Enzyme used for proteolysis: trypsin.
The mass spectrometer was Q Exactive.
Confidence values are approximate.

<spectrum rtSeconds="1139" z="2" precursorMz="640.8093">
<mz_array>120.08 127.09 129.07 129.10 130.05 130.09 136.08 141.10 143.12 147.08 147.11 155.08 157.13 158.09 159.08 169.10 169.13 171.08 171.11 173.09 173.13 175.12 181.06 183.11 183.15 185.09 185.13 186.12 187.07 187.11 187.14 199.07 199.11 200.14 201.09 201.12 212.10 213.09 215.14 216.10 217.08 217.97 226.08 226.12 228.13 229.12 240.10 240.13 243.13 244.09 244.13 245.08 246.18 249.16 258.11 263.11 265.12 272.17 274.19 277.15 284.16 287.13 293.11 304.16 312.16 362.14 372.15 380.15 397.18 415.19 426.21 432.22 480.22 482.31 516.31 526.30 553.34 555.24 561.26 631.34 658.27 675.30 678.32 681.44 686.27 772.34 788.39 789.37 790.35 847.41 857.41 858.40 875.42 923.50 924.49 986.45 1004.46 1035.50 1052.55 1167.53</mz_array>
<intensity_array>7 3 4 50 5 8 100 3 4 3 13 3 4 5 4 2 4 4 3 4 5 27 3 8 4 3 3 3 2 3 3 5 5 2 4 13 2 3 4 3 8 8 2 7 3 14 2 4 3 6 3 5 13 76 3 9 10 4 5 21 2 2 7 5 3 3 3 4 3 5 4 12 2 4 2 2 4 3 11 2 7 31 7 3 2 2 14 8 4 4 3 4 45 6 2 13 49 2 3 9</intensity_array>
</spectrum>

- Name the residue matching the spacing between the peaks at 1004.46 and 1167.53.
  Spacing 163.07 -> tyrosine (Y), residue mass 163.06.

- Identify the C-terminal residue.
  The residue is arginine (R).

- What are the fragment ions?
  136.08 = imm. Y, 158.09 = y1-NH3, 173.13 = internal-SI-CO, 175.12 = y1, 183.11 = internal-SI-H2O, 199.07 = internal-ES-H2O, 200.14 = internal-IN-CO, 201.12 = internal-SI, 216.10 = internal-NE-CO, 217.08 = internal-ES, 226.08 = internal-NE-H2O, 228.13 = internal-IN, 240.10 = internal-EQ-H2O, 244.09 = internal-NE, 249.16 = a2, 258.11 = internal-EQ, 265.12 = internal-YE-CO, 277.15 = b2, 287.13 = y2-NH3, 293.11 = internal-YE, 304.16 = y2, 362.14 = internal-YES-H2O, 372.15 = internal-NEQ, 380.15 = internal-YES, 415.19 = y3-NH3, 432.22 = y3, 561.26 = y4, 658.27 = y5-NH3, 675.30 = y5, 788.39 = y6, 857.41 = y7-H2O, 858.40 = y7-NH3, 875.42 = y7, 986.45 = y8-H2O, 1004.46 = y8, 1167.53 = y9

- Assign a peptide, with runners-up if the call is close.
  LYESINEQER (0.99)

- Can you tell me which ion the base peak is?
  The peak at m/z 136.08 is the ion imm. Y, which here means the immonium ion of tyrosine.

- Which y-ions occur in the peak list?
  y1, y2, y3, y4, y5, y6, y7, y8 and y9.

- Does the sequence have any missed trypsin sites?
  No missed sites.

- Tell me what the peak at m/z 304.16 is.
  m/z 304.16, ion y2, the last 2 residues (ER), charge 1+.